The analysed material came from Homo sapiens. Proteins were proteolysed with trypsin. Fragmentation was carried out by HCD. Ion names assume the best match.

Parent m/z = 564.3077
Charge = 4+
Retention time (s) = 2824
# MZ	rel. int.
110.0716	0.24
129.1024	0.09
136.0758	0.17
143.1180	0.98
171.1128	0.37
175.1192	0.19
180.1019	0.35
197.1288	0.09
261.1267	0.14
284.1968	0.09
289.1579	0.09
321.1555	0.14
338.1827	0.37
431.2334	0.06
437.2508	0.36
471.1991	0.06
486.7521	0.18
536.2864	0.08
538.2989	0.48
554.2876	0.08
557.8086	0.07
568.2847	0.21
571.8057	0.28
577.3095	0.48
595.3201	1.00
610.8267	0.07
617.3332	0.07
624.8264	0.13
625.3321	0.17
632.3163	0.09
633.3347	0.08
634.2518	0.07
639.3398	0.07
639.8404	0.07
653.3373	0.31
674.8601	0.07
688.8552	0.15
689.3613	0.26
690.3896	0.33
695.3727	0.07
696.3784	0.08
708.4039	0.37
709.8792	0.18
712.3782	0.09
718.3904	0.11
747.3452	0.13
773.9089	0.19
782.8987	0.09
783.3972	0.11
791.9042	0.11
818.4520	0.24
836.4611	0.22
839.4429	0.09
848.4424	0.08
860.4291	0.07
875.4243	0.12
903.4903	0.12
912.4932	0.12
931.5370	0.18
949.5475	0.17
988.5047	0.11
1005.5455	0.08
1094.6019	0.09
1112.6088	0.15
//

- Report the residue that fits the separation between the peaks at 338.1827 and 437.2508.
  A difference of 99.0681 is observed; it matches valine (V), residue mass 99.0684.

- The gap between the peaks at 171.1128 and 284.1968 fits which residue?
  The distance between the peaks is 113.0840, which fits the residue mass of leucine or isoleucine (L/I), 113.0841.

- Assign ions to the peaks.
  110.0716 is immonium H; 136.0758 is immonium Y; 143.1180 is a2; 171.1128 is b2; 175.1192 is y1; 261.1267 is internal LM(+15.99); 284.1968 is b3; 289.1579 is y5-H2O++; 321.1555 is y2-NH3; 338.1827 is y2; 431.2334 is b4; 437.2508 is y3; 471.1991 is internal DAFH; 538.2989 is y4; 571.8057 is b10++; 577.3095 is y5-H2O; 595.3201 is y5; 625.3321 is y10++; 653.3373 is b11++; 690.3896 is y6-H2O; 695.3727 is y17+++; 708.4039 is y6; 709.8792 is b12++; 773.9089 is b13++; 782.8987 is y13-H2O++; 783.3972 is y13-NH3++; 791.9042 is y13++; 818.4520 is y7-H2O; 836.4611 is y7; 839.4429 is y14-H2O++; 848.4424 is y14++; 903.4903 is y15-H2O++; 912.4932 is y15++; 931.5370 is y8-H2O; 949.5475 is y8; 1005.5455 is b9; 1094.6019 is y9-H2O; 1112.6088 is y9

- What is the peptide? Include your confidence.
  AVLM(+15.99)KIDAFHYIQLGTVYR [99%]

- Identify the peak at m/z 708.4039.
  The annotation at m/z 708.4039 is y6, which stands for the last 6 residues (LGTVYR), charge 1+.